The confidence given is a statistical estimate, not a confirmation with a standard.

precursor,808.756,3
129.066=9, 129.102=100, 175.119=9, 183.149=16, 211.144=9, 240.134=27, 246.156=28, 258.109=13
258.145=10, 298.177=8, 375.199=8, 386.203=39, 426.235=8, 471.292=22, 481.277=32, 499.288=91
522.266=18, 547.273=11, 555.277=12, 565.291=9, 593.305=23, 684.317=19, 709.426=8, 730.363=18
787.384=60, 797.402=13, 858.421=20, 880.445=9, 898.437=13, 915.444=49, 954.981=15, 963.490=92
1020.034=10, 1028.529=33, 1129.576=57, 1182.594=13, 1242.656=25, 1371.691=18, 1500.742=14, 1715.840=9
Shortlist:
1. AGEKIPLSQEEITLQGHAFEAR (confidence 0.99)
Modifications: none; Elemental formula: C106H170N30O35; Theoretical neutral mass: 2423.2445 Da; Intensity explained: 85%; Bond coverage: 18 of 21; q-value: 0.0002; Species: Homo sapiens; Precursor neutral mass: 2423.246 Da; Stretches of unproven order: A1-G2, P6-L7, S8-Q9
Peak annotations:
175.12 y1 +R
246.16 y2 +A
375.20 y3 +E
522.27 y4 +F
593.31 y5 +A
730.36 y6 +H
787.38 y7 +G
915.44 y8 +Q
1028.53 y9 +L
1129.58 y10 +T
565.29 y10^2
1242.66 y11 +I
1371.69 y12 +E
1500.74 y13 +E
1715.84 y15 +SQ
858.42 y15^2
963.49 y17^2 +PL
1020.03 y18^2 +I
129.07 b2 +AG
258.11 b3 +E
386.20 b4 +K
499.29 b5 +I
709.43 b7 +PL
1182.59 b11
954.98 y17-NH3^2
481.28 b5-H2O
471.29 a5
183.15 internal IP-CO
211.14 internal IP
240.13 internal EK-H2O
258.15 internal EK
298.18 internal PLS
426.24 internal PLSQ
555.28 internal PLSQE
684.32 internal PLSQEE

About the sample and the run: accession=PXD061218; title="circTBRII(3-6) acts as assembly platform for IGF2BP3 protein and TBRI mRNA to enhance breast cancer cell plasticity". The origin of the sample is Homo sapiens. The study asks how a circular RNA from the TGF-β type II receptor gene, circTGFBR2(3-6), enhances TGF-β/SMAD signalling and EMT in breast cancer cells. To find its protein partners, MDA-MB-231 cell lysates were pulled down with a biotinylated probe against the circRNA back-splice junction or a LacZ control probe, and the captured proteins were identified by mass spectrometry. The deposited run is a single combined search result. Cleaved with trypsin. Fragment spectra were generated by HCD and measured on Orbitrap Exploris 480.